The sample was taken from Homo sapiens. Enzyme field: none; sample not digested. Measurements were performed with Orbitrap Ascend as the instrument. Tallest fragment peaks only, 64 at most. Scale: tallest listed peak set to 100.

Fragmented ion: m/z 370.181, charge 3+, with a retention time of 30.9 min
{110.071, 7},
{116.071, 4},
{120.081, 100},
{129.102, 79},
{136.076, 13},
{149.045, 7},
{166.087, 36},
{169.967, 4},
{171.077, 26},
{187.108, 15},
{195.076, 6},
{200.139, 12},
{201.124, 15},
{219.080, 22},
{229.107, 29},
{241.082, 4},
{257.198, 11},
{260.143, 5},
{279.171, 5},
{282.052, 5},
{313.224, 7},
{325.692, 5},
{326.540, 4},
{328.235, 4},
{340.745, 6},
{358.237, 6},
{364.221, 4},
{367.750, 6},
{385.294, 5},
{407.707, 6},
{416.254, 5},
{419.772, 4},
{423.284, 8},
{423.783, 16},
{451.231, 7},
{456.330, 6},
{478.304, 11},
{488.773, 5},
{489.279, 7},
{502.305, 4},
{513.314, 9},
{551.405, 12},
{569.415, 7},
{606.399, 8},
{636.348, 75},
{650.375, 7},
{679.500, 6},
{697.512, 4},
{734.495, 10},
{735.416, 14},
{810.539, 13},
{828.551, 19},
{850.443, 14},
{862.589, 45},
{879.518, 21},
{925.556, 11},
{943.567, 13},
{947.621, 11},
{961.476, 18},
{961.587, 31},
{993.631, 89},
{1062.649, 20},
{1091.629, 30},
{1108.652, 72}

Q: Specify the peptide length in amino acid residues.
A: A total of 9 residues.

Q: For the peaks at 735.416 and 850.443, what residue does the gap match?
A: The match is aspartate (D): gap 115.027, residue mass 115.027.

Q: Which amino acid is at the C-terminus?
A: Phenylalanine, F.

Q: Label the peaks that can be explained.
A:
166.087: y1 +F
451.231: y3 +RE
636.348: y5 +GK
735.416: y6 +V
850.443: y7 +D
407.707: b7^2
961.476: y8-H2O
241.082: b2-H2O
120.081: imm F

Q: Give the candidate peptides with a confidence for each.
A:
* EEDVGKREF 0.99
Probably co-isolated: DMKKKAKLF [z=3] - y2 279.171, y4 478.304, y5 606.399, y6 734.495, y7 862.589, y8 993.631